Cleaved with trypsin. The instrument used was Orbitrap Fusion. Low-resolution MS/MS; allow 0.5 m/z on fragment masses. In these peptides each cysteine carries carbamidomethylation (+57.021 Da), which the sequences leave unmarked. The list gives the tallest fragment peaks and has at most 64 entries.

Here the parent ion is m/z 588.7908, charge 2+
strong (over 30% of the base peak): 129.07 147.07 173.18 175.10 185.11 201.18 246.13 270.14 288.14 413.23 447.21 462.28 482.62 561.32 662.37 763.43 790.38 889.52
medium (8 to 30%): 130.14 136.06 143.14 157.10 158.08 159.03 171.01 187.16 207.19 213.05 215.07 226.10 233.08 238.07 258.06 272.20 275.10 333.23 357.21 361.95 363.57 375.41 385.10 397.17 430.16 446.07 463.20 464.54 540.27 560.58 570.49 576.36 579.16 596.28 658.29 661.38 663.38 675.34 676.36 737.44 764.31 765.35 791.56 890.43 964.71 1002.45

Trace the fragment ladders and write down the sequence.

The precursor appears at m/z 588.7908 with charge 2+; its neutral mass is 1175.567 Da.

y-ion series, C-terminus onward, starting at 19.018 (water plus a proton):
y? 333.23: +314.21 = a gap consistent with K/Q + W
y? 447.21: +113.98 = N
y? 576.36: +129.15 = E
y? 675.34: +98.98 = V
y? 790.38: +115.04 = D
y? 889.52: +99.14 = V
y? 1002.45: +112.93 = L/I
Difference between MH+ and the last y ion: 174.12 = tentatively S + S

b series, N-terminal residue first, counted from a proton (1.007):
b2 175.10: +174.09 = tentatively S + S
b3 288.14: +113.04 = L/I

From these steps alone: [174.09]LVDVEN[314.21]. L is written for L/I.

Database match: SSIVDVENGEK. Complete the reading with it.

174.09 = SS (calculated 174.064)
314.21 = GEK (calculated 314.159)
Calculated mass 1175.567 Da; observed 1175.567 Da.

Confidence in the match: very strong, 99%
Annotation: 129.07 is y1-H2O | 147.07 is a2 or y1 | 157.10 is b2-H2O | 175.10 is b2 | 270.14 is b3-H2O | 288.14 is b3 | 333.23 is y3 | 447.21 is y4 | 576.36 is y5 | 658.29 is y6-NH3 | 675.34 is y6 | 676.36 is y6+i | 790.38 is y7 | 791.56 is y7+i | 889.52 is y8 | 890.43 is y8+i | 1002.45 is y9